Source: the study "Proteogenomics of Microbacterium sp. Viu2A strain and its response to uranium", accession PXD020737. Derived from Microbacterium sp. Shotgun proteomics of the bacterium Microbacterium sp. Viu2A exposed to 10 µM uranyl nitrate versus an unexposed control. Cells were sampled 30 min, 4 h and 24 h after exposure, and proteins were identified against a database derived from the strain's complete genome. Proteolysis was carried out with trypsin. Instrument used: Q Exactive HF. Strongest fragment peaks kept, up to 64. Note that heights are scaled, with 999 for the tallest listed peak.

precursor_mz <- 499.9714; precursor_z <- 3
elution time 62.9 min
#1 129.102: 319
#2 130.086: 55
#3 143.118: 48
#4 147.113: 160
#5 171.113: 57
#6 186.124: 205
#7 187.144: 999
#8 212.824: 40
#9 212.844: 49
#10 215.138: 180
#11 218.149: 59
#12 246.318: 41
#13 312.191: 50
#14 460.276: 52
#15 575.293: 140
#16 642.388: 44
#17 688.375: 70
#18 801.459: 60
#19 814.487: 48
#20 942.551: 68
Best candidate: TLGVGKQQLIEIAK
Confidence in the match: 0.90
Modified residues: none
Formula: C67H120N18O20
Calculated monoisotopic mass: 1496.8926 Da
Mass error: -0.2 ppm
Backbone bonds with an ion: 6 of 13
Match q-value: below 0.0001
Residues the ladder does not order: T1-L2, G3-K6, Q8-I10, E11-I12
Interpreted peaks:
  129.102 y1-H2O
  130.086 y1-NH3
  143.118 internal LG-CO
  147.113 y1
  171.113 internal LG
  186.124 internal GK
  187.144 a2
  215.138 b2
  218.149 y2
  460.276 y4
  642.388 y12²⁺
  814.487 y7
  942.551 y8
Likely co-fragmented peptide: TPLIAGNWK, 2+, precursor 500.28. Ions: b3 312.191, y5 575.293, y6 688.375, y7 801.459